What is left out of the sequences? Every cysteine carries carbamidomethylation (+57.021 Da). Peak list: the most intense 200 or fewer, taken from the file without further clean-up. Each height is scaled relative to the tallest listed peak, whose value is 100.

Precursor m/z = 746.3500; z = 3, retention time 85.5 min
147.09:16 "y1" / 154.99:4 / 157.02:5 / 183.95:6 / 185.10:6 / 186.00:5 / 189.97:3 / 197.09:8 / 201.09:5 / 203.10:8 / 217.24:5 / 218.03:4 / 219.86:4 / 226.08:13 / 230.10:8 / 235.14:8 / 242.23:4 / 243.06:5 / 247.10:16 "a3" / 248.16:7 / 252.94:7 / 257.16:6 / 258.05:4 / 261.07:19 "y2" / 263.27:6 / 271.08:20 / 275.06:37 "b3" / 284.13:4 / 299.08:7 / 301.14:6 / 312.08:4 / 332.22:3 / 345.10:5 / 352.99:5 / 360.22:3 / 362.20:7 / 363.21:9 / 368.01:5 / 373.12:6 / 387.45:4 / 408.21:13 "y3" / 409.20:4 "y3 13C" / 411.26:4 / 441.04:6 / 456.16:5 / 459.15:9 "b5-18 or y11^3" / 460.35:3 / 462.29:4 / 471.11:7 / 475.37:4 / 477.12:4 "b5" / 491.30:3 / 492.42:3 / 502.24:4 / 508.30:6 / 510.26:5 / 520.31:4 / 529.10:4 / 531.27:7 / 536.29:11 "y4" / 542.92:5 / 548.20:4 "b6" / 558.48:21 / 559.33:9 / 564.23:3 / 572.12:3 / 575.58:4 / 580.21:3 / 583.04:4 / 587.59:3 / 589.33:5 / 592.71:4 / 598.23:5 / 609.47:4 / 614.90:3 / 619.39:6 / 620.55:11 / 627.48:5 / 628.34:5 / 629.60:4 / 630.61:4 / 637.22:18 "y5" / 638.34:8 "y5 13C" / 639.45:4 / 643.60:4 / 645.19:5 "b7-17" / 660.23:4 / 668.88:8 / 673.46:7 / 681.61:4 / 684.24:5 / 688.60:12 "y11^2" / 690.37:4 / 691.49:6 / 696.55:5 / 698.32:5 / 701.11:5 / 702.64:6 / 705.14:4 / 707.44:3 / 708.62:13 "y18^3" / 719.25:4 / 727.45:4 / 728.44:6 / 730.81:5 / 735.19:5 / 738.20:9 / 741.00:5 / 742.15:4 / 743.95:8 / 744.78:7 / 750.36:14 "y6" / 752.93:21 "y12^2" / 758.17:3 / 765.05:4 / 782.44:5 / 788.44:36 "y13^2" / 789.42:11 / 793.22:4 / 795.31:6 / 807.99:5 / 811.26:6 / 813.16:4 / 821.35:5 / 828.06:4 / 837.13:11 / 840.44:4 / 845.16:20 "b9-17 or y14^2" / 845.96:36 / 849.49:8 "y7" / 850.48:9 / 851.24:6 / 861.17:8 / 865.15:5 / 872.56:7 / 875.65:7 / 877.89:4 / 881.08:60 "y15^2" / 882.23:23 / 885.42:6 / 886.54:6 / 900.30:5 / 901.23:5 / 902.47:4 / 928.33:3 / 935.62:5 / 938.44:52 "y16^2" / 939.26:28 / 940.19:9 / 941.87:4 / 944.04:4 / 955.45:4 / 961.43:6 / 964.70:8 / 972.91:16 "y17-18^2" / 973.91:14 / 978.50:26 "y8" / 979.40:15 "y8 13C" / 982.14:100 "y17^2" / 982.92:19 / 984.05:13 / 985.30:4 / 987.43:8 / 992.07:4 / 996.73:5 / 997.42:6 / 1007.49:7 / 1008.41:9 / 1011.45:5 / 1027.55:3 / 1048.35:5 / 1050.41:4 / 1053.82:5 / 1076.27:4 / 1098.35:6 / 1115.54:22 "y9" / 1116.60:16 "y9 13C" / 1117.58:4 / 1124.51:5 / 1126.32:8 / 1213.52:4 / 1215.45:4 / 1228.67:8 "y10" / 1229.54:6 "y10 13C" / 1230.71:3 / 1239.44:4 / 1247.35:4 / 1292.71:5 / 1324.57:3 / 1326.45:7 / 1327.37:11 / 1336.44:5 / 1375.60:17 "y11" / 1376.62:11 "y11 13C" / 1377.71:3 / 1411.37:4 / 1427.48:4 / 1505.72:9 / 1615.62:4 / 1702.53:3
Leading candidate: GGCSDANAEFLHEVITQFNK (near certain)
Mods: only the fixed ones | Formula: C96H145N27O33S | Theoretical neutral mass: 2236.0219 Da | Mass error: +2.8 ppm | Explained intensity: 38% | Bonds covered: 18 of 19 | Protein match: M18 family aminopeptidase (HMPREF0389_00449, D6GS92) | Protein positions: 370-389 | Taxon: Filifactor alocis | Precursor neutral mass: 2236.028 Da

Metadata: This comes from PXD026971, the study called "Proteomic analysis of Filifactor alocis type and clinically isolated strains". The sample was sourced from Filifactor alocis. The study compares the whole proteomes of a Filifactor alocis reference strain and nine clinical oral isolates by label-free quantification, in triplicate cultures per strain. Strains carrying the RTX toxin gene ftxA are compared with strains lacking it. Sample conditions: material: cells; medium: fastidious anaerobe agar; time: 3 days; extract: tryptic digest (PreOmics iST). Proteolysis: trypsin. MS2 spectra: HCD, acquired on Orbitrap Fusion. Fragment masses are of low resolution, good to about 0.5 m/z.